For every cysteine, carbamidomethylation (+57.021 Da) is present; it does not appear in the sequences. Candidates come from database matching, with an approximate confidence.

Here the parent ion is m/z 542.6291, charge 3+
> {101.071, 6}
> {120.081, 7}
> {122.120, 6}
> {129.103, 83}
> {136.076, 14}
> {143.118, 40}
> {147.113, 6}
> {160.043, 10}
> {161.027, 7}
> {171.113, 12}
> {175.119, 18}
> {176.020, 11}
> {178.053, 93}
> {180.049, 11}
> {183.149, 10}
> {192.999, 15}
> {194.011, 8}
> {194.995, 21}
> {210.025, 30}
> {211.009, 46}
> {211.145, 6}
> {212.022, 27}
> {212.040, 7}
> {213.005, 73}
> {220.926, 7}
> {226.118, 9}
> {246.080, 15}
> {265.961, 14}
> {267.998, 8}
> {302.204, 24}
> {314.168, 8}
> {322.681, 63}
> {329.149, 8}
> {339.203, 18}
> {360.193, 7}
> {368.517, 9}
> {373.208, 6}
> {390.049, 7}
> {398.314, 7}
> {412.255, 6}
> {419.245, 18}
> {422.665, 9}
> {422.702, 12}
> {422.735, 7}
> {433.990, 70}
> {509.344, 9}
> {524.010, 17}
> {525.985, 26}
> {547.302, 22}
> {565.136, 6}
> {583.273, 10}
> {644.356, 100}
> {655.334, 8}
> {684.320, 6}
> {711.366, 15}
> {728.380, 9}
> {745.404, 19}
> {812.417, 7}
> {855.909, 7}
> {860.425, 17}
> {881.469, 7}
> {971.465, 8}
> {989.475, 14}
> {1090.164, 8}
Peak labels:
- 175.119: y1
- 419.245: y3
- 547.302: y4
- 644.356: y5
- 322.681: y5^2
- 745.404: y6
- 373.208: y6^2
- 860.425: y7
- 989.475: y8
- 728.380: y12^2
- 171.113: b2
- 509.344: b5
- 881.469: b8
- 314.168: y5-NH3^2
- 971.465: y8-H2O
- 655.334: y11-H2O^2
- 143.118: a2
- 339.203: internal PLQ
- 583.273: internal PLQED
- 684.320: internal PLQEDT
- 101.071: Q immonium
Best candidate: GLKPLQEDTPQLMR (prob. 0.99)
Modifications: none; Chemical formula: C70H120N20O22S; Calculated monoisotopic mass: 1624.8607 Da; Error: +2.9 ppm; Intensity explained: 34%; Bonds covered: 9 of 13; Species: Homo sapiens

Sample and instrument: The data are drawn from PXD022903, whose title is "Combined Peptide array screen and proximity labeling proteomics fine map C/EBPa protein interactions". Organism(s): Homo sapiens. NB4 cells grown with 1 mM biotin and doxycycline for 24 h, RIPA lysis, neutravidin-agarose pulldown, LysC/trypsin digestion, C18 stage tips; Easy-nLC1200, 2 h C18 gradient, Q Exactive HF-X, DDA top20, label-free quantification. Sample details: strain: NB4; material: cells; extract: neutravidin pulldown of biotinylated proteins; method: BioID, label-free DDA, Q Exactive HF-X. For digestion, trypsin was used. Fragmentation: HCD.